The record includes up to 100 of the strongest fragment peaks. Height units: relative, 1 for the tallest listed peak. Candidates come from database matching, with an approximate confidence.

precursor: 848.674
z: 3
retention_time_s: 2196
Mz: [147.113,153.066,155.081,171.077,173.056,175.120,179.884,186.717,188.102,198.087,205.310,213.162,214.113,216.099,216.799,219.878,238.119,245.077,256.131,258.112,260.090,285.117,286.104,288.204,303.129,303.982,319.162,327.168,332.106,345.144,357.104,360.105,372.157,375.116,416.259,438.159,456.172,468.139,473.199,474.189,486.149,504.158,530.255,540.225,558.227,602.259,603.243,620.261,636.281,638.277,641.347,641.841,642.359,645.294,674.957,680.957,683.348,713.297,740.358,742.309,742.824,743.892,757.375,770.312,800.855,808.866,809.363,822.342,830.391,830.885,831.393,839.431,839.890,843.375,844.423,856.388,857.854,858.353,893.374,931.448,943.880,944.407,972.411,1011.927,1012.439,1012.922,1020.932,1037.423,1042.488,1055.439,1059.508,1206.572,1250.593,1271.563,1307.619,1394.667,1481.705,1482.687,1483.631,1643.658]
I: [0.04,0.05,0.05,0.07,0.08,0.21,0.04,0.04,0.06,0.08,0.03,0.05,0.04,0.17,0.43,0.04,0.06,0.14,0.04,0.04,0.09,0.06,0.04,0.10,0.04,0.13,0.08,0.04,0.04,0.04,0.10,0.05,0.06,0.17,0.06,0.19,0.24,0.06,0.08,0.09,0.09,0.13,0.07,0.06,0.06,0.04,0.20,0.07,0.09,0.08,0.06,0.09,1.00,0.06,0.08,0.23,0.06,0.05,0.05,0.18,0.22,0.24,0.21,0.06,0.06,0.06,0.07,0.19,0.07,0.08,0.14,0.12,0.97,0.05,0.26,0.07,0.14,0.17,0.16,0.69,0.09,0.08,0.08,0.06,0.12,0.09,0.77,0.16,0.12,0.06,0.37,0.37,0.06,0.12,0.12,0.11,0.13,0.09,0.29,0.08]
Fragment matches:
147.11,y1
683.35,y6
843.38,y7
1271.56,y11
636.28,y11++
1483.63,y13
742.31,y13++
1643.66,y14
822.34,y14++
857.85,y15++
893.37,y16++
943.88,y17++
972.41,y18++
1020.93,y19++
173.06,b2
260.09,b3
375.12,b4
504.16,b5
1011.93,y19-H2O++
357.10,b4-H2O
486.15,b5-H2O
238.12,int PGT-H2O
256.13,int PGT
327.17,int PGTA
858.35,y15++ M+1
Best candidate: DGSDEPGTAAC[Carbamidomethyl]PN[Deamidated]GSFHC[Carbamidomethyl]TNTGYK 0.98
Calculated mass: 2542.9965 Da; Explained intensity: 25%; Bond coverage: 14 of 23; From protein: Glucosidase 2 subunit beta (PRKCSH, Q28034); Order not fixed by the main ion series: D1-G2, P12-N13, G14-H17, T19-Y23

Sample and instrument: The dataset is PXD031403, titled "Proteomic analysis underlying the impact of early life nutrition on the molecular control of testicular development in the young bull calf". Organism: Bos taurus. The sample: material: testes parenchyma. Proteolytic enzyme: trypsin. Spectra were recorded on Q Exactive using HCD fragmentation.